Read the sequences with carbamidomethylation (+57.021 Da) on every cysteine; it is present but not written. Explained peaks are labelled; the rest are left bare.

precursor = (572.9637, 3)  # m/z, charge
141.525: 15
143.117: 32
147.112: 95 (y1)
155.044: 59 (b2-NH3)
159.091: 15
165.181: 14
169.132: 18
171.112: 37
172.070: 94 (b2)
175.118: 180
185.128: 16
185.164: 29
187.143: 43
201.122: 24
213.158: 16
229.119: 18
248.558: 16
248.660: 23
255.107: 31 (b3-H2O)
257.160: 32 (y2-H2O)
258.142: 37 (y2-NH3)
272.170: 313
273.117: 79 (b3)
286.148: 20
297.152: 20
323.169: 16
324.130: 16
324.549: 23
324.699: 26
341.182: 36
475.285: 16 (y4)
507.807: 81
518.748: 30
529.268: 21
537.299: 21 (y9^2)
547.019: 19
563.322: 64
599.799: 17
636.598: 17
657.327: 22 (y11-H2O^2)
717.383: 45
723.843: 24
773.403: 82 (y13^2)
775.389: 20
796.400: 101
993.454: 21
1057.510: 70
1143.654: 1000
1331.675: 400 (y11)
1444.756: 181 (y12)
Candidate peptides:
1. GNTIEEVRDDISIQK | fairly confident, 90%
Monoisotopic mass: 1715.8690 Da; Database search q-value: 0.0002; Source protein: RSD-2 domain-containing protein (rsd-2, Q9XUE3); Organism: Caenorhabditis elegans; Measured neutral mass: 1715.869 Da; Order taken from the database: G1-N2, V7-I11, S12-Q14

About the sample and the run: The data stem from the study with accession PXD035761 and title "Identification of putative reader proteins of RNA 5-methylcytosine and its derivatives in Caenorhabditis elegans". Species: Caenorhabditis elegans. Experimental condition: material: whole worm lysate, RNA bait pulldown; time: gravid adult; medium: NGM plates with E. coli HB101. The proteins had been digested by trypsin. The mass spectrometer used for acquisition was Q Exactive. Where isotope peaks gave a fragment's charge, it was converted to its singly charged m/z.